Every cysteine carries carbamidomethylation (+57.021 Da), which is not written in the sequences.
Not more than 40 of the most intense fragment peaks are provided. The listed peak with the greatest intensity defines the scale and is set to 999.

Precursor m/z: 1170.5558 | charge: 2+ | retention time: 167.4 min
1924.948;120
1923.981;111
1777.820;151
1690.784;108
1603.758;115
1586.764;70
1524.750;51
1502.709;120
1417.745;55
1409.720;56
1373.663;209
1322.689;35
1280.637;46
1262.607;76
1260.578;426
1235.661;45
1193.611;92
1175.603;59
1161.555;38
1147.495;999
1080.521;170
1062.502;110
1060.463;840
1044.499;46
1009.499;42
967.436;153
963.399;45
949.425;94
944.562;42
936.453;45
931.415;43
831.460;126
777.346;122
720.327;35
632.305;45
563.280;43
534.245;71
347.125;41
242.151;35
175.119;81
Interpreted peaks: y(1) at 175.119; y(4) at 534.245; y(5) at 720.327; y(6) at 777.346; y(9) at 1060.463; y(10) at 1147.495; y(11) at 1260.578; y(12) at 1373.663; y(13) at 1502.709; y(14) at 1603.758; y(15) at 1690.784; y(16) at 1777.820; b(6) at 563.280; b(10) at 967.436; b(11) at 1080.521; b(12) at 1193.611; b(13) at 1280.637; b(7)-H2O at 632.305; b(10)-H2O at 949.425; b(11)-H2O at 1062.502; b(12)-H2O at 1175.603; prec-H2O²⁺ at 1161.555
Likeliest peptide: IASSGFSSTEIISPGEGWCAQR - secure
Calculated monoisotopic mass: 2339.0852 Da
Mass error: +5.1 ppm
Matched intensity: 79%
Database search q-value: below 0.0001
Measured neutral mass: 2339.097 Da
Stretches of unproven order: I1-F6, P14-E16, C19-Q21

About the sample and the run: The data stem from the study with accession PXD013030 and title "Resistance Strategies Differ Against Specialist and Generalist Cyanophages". Sample details: organism: Synechococcus; treatment: cyanophage infection. The enzyme used for digestion was trypsin. Instrument: Q Exactive; fragmentation: HCD.